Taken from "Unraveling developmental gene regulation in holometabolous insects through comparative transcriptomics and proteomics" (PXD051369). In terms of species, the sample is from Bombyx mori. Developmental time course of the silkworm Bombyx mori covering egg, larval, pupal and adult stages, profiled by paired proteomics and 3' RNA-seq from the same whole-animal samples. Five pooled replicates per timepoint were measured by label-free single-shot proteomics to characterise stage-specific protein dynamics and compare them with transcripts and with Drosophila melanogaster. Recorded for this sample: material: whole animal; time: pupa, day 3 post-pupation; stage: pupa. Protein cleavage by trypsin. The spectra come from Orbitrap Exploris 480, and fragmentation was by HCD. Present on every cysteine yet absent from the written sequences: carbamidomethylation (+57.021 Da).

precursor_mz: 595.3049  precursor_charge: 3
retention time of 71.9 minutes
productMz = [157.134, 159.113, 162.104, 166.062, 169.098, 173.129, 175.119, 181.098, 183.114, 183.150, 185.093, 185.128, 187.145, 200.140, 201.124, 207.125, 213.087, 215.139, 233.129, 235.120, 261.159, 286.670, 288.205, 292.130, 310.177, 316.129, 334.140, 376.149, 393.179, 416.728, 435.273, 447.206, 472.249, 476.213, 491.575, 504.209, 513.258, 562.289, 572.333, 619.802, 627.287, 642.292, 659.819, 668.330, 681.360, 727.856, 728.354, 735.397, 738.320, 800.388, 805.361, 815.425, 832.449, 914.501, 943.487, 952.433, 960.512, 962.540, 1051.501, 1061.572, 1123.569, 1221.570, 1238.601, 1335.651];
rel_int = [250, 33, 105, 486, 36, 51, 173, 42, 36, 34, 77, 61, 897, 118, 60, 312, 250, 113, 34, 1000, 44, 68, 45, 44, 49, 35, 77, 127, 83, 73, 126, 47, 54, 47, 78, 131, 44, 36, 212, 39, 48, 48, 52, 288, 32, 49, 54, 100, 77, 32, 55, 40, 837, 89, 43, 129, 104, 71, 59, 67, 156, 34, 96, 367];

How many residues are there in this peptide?
It contains 14 residues.

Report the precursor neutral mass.
Neutral mass: 1782.893 Da; formula: (m/z − 1.00728) × 3.

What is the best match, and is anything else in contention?
#1 TIPHPDYQPYHFLR (confidence 99%)

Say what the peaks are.
* 175.12 = y1
* 185.09 = internal-PD-CO
* 187.15 = a2
* 207.13 = internal-PH-CO
* 213.09 = internal-PD
* 215.14 = b2
* 235.12 = internal-PH
* 261.16 = internal-FL
* 286.67 = y4++
* 288.21 = y2
* 292.13 = internal-YQ
* 376.15 = internal-PDY
* 416.73 = y6++
* 435.27 = y3
* 472.25 = y7-NH3++
* 491.58 = y11+++
* 504.21 = internal-PDYQ
* 562.29 = y8++
* 572.33 = y4
* 619.80 = y9++
* 659.82 = y10-NH3++
* 668.33 = y10++
* 727.86 = y11-H2O++
* 728.35 = y11-H2O++ isotope
* 735.40 = y5
* 738.32 = internal-PHPDYQ
* 815.43 = y6-NH3
* 832.45 = y6
* 943.49 = y7-NH3
* 960.51 = y7
* 1123.57 = y8
* 1221.57 = y9-NH3
* 1238.60 = y9
* 1335.65 = y10